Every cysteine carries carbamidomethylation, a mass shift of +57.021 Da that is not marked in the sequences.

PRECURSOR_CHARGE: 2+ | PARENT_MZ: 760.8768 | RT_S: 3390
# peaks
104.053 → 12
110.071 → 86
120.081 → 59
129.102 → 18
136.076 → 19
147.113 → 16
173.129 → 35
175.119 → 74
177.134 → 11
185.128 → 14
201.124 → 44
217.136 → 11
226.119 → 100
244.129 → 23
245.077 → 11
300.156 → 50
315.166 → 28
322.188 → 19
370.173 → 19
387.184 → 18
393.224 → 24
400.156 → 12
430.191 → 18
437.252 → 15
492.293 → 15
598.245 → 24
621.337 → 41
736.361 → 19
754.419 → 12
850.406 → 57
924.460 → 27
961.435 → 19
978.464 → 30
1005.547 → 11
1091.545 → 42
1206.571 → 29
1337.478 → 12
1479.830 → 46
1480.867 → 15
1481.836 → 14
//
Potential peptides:
* [+43.0058]-SLADLQNDEVAFR, 0.99
Monoisotopic mass: 1519.7267 Da; Matched intensity: 58%; Bond coverage: 11 of 12; From protein: Small ribosomal subunit protein eS1 (RPS3A, P61247); Position in protein: 70-82; Taxon: Homo sapiens; Neutral mass: 1519.739 Da; Residues whose order the peaks leave open: S1-L2
Ion assignments: y(1) 175.119 | y(2) 322.188 | y(3) 393.224 | y(4) 492.293 | y(5) 621.337 | y(6) 736.361 | y(7) 850.406 | y(8) 978.464 | y(9) 1091.545 | y(10) 1206.571 | b(2) 244.129 | b(3) 315.166 | b(4) 430.191 | y(8)-NH3 961.435 | b(2)-H2O 226.119 | int LA 185.128 | int DE 245.077 | int LAD 300.156 | imm F 120.081

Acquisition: Sample: Homo sapiens. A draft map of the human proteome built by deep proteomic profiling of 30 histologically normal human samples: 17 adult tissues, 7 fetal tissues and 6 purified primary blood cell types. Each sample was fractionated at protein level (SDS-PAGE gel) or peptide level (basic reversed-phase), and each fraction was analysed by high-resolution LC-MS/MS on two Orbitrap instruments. Recorded for this sample: clinical group: histologically normal; time: adult; material: CD4+ T cells; extract: basic reversed-phase peptide fractionation; method: basic reversed-phase fractionation, LTQ Orbitrap Velos; fraction: 14. Peptide fragmentation: HCD.